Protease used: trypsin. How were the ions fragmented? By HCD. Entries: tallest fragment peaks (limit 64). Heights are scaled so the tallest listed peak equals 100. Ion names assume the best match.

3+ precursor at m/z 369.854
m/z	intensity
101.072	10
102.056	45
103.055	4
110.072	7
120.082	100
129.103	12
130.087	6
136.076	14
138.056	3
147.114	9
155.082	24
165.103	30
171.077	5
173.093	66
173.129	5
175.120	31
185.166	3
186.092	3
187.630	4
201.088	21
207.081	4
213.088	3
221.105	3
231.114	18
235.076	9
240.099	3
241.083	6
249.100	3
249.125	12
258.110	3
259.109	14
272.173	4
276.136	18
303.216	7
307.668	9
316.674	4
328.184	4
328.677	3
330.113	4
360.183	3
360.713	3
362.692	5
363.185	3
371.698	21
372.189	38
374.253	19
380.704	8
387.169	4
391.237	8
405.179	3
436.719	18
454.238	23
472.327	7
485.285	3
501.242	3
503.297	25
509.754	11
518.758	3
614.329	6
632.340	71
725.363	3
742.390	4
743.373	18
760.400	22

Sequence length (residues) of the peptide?
9 amino acid residues.

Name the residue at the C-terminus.
The residue is arginine (R).

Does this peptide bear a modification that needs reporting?
No, nothing to report.

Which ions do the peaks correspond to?
175.120 [y1 +R], 303.216 [y2 +K], 374.253 [y3 +A], 187.630 [y3^2+], 503.297 [y4 +E], 632.340 [y5 +E], 316.674 [y5^2+], 760.400 [y6 +Q], 380.704 [y6^2+], 454.238 [y7^2+ +F], 518.758 [y8^2+ +E], 201.088 [b2 +AE], 485.285 [y4-H2O], 614.329 [y5-H2O], 307.668 [y5-H2O^2+], 742.390 [y6-H2O], 743.373 [y6-NH3], 371.698 [y6-H2O^2+], 372.189 [y6-NH3^2+], 509.754 [y8-H2O^2+], 173.093 [a2], 240.099 [internal QE-H2O], 258.110 [internal QE], 276.136 [internal FQ], 387.169 [internal EFQ-H2O], 405.179 [internal EFQ], 101.072 [Q immonium], 102.056 [E immonium], 120.082 [F immonium]

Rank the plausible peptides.
1. AEFQEEAKR	secure, 99%

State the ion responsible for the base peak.
The ion observed at m/z 120.082 is F immonium. It represents the immonium ion of phenylalanine.

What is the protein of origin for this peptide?
Desmoplakin (DSP, P15924), residues 1332 to 1340.